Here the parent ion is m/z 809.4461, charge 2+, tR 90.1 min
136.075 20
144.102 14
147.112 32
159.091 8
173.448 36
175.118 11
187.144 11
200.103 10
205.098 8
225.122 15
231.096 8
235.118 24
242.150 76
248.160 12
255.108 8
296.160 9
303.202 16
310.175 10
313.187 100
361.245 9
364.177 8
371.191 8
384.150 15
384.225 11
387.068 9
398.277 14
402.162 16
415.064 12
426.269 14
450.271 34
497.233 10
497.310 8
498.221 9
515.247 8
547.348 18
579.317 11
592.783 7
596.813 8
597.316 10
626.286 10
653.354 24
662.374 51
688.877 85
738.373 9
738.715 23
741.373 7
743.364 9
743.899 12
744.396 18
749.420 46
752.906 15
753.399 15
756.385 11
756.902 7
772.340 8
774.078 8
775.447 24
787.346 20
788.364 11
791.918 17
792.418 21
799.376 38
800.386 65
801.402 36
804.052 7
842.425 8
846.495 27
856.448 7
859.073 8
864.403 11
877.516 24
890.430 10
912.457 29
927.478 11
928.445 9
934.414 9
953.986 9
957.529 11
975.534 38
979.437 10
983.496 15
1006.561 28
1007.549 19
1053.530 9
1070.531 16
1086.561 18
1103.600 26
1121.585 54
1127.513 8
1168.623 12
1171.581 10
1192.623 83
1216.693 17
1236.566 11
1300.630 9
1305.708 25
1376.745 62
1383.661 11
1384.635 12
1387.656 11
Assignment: LQALADEKGLEFGVK
Assignment confidence: 99%
Competing matches: nothing close
Molecular formula: C73H120N18O23; Mass error: +0.2 ppm; Intensity explained: 45%; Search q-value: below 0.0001; Order taken from the database: G9-L10, G13-V14
Assignments: {"y1": 147.112, "int(QA)": 200.103, "int(FG)": 205.098, "b2-NH3": 225.122, "b2": 242.150, "b3-NH3": 296.160, "y3": 303.202, "b3": 313.187, "int(ALAD)": 371.191, "int(QALA)": 384.225, "a4": 398.277, "b4": 426.269, "y4": 450.271, "b5": 497.310, "y5": 579.317, "y11²⁺": 596.813, "y11²⁺ M+1": 597.316, "y12²⁺": 653.354, "y13²⁺": 688.877, "b7": 741.373, "y14-H2O²⁺": 743.899, "y14-NH3²⁺": 744.396, "y7": 749.420, "y14²⁺": 752.906, "y8": 877.516, "y9": 1006.561, "y10": 1121.585, "b11": 1168.623, "y11": 1192.623, "y12": 1305.708, "y13": 1376.745}

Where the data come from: Anaerobic cultures treated 4 h with 50 µM urolithin M6 or DMSO; cells pelleted, PBS-washed, sonicated in Tris/NaCl lysis buffer with protease inhibitors; soluble proteins analysed by untargeted LC-MS/MS on an Orbitrap Fusion. The sample: material: cell lysate; treatment: vehicle (DMSO); time: 4 h. Enzyme: trypsin. Spectrometer: Orbitrap Fusion.